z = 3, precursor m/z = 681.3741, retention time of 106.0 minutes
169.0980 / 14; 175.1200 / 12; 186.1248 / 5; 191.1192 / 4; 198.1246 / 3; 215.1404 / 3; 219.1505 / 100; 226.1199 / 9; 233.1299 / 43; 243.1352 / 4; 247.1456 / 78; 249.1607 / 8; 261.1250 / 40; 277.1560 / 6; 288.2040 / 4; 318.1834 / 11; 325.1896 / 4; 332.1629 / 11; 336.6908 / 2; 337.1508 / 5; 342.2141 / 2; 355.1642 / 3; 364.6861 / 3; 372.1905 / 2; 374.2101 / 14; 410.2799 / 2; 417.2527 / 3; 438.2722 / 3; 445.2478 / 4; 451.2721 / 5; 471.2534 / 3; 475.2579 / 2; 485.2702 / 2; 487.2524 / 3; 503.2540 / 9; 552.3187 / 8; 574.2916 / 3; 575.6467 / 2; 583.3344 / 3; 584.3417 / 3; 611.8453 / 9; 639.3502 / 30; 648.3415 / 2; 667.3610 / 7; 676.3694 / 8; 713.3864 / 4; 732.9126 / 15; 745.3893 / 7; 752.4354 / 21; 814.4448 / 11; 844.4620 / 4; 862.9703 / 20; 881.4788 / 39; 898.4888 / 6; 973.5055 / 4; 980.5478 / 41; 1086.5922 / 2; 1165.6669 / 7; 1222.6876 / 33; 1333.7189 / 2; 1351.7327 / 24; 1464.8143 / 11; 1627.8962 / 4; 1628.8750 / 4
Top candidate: VFAPYLEGK[Carbamidomethyl]VEISTYLR [good]
Matched intensity: 89%
Bond coverage: 15 of 16
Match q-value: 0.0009
Order not fixed by the main ion series: V1-F2
Peak annotations:
| m/z | ion |
|---|---|
| 169.0980 | int AP |
| 175.1200 | y1 |
| 215.1404 | int LE-CO |
| 219.1505 | a2 |
| 233.1299 | int PY-CO |
| 243.1352 | int LE |
| 247.1456 | b2 |
| 249.1607 | int YL-CO |
| 261.1250 | int PY |
| 277.1560 | int YL |
| 288.2040 | y2 |
| 318.1834 | b3 |
| 332.1629 | int APY |
| 342.2141 | int GK[Carbamidomethyl]V |
| 372.1905 | int EGK[Carbamidomethyl] |
| 374.2101 | int PYL |
| 445.2478 | int APYL |
| 451.2721 | y3 |
| 503.2540 | int PYLE |
| 552.3187 | y4 |
| 575.6467 | y14^3 |
| 583.3344 | y9^2 |
| 611.8453 | y10^2 |
| 639.3502 | y5 |
| 667.3610 | y11-H2O^2 |
| 676.3694 | y11^2 |
| 732.9126 | y12^2 |
| 745.3893 | int PYLEGK[Carbamidomethyl] |
| 752.4354 | y6 |
| 814.4448 | y13^2 |
| 862.9703 | y14^2 |
| 881.4788 | y7 |
| 898.4888 | y15^2 |
| 980.5478 | y8 |
| 1165.6669 | y9 |
| 1222.6876 | y10 |
| 1333.7189 | y11-H2O |
| 1351.7327 | y11 |
| 1464.8143 | y12 |

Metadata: The sample under study is from Bombyx mori. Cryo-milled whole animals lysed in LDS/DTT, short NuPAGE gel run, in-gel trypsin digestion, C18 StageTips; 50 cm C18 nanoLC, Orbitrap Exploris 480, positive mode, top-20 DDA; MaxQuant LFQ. Experimental condition: material: whole animal; time: egg, freshly laid (white); stage: egg. The peptides come from proteins digested with trypsin. The instrument in this experiment was Orbitrap Exploris 480; ions were fragmented by HCD.